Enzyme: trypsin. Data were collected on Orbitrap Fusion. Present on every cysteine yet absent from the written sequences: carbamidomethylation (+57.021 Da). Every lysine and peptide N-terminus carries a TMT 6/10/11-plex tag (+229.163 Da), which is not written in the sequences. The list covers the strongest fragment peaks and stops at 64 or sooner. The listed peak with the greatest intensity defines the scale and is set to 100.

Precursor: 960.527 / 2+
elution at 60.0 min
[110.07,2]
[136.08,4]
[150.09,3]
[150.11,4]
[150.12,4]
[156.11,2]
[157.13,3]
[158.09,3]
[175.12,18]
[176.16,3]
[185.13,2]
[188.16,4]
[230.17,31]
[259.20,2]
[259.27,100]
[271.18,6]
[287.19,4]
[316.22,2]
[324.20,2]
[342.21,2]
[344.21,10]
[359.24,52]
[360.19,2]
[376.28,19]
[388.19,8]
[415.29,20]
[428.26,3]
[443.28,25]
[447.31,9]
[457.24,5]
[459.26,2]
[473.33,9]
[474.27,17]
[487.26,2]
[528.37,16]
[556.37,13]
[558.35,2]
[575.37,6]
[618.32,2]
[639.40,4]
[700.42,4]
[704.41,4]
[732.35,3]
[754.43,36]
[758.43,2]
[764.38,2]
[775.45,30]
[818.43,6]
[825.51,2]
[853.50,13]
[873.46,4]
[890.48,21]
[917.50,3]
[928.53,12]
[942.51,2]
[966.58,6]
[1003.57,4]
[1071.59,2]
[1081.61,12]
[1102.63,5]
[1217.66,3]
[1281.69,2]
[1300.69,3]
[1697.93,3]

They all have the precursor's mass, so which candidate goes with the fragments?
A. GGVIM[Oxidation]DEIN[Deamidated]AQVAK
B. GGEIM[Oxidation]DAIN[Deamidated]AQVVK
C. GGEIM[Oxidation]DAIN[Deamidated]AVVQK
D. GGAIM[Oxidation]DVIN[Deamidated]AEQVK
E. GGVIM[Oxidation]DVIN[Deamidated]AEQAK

E, sequence GGVIM[Oxidation]DVIN[Deamidated]AEQAK.

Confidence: 99%
Annotation:
376.28,y1
447.31,y2
575.37,y3
704.41,y4
775.45,y5
890.48,y6
1003.57,y7
1102.63,y8
1217.66,y9
287.19,b1
344.21,b2
443.28,b3
556.37,b4
818.43,b6
917.50,b7
558.35,y3-NH3
758.43,y5-NH3
873.46,y6-NH3
1300.69,y10-CH4SO
639.40,b5-CH4SO
754.43,b6-CH4SO
853.50,b7-CH4SO
966.58,b8-CH4SO
1081.61,b9-CH4SO
1281.69,b11-CH4SO
259.20,a1
316.22,a2
415.29,a3
528.37,a4
928.53,p-CH4SO++
360.19,int(VIM[Oxidation])
230.17,tag ion